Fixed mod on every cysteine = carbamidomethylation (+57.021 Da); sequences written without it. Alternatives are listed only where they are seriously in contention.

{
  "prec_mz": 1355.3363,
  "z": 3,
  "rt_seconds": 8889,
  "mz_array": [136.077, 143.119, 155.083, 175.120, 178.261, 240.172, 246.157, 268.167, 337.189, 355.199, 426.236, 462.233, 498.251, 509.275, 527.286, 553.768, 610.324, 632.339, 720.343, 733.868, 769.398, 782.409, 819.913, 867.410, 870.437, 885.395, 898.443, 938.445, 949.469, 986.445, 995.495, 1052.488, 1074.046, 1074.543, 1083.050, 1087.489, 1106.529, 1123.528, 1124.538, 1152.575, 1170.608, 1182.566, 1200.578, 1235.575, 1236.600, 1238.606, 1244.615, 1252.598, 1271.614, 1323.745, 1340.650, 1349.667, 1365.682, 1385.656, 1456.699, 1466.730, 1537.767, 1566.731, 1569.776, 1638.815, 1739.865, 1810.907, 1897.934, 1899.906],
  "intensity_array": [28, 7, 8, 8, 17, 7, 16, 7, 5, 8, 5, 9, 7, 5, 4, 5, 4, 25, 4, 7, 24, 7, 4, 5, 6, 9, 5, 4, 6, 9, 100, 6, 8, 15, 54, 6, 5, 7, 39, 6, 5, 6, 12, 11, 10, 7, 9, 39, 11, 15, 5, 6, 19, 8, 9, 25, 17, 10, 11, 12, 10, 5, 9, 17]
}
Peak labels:
136.077 → immonium Y
143.119 → a2
155.083 → internal-PG
175.120 → y1
246.157 → y2
268.167 → internal-PGI
355.199 → internal-PGIS
426.236 → internal-PGISA
462.233 → y4
498.251 → y9++
527.286 → internal-PGISAT
553.768 → y10-H2O++
632.339 → y6
720.343 → b14-NH3++
733.868 → y13++
769.398 → y7
819.913 → y15++
870.437 → y16++
885.395 → b8
898.443 → y8
949.469 → y18++
986.445 → b9
995.495 → y9
1074.046 → y21-H2O++
1074.543 → y21-NH3++
1083.050 → y21++
1087.489 → b10
1106.529 → y10-H2O
1124.538 → y10
1182.566 → b11-H2O
1200.578 → b11
1235.575 → y11-NH3
1252.598 → y11
1271.614 → b12
1349.667 → precursor-NH3+++
1365.682 → y12
1385.656 → b13
1456.699 → b14
1466.730 → y13
1537.767 → y14
1569.776 → b15
1638.815 → y15
1739.865 → y16
1810.907 → y17
1897.934 → y18
1899.906 → b18
Proposed sequence: GIYPEGMHTTIANALNTDPGISATTATLQEPEHGLSEAR
Assignment confidence: 99%
Runners-up: none close
Organism: Rhizobium etli
Precursor neutral mass: 4062.987 Da
Order not shown by the fragments: G1-H8, N16-D18, P19-I21, G34-L35, S36-E37

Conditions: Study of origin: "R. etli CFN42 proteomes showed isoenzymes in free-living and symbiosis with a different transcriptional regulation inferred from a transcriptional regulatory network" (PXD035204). Sample from Rhizobium etli CFN 42. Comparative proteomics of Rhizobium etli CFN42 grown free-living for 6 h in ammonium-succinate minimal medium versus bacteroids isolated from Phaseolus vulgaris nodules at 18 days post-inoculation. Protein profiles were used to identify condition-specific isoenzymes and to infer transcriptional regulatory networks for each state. Experimental condition: strain: CFN42; material: bacteroids from root nodules; setting: symbiosis with Phaseolus vulgaris; time: 18 days post-inoculation. Cleavage enzyme: trypsin. Fragment spectra were generated by HCD and measured on LTQ.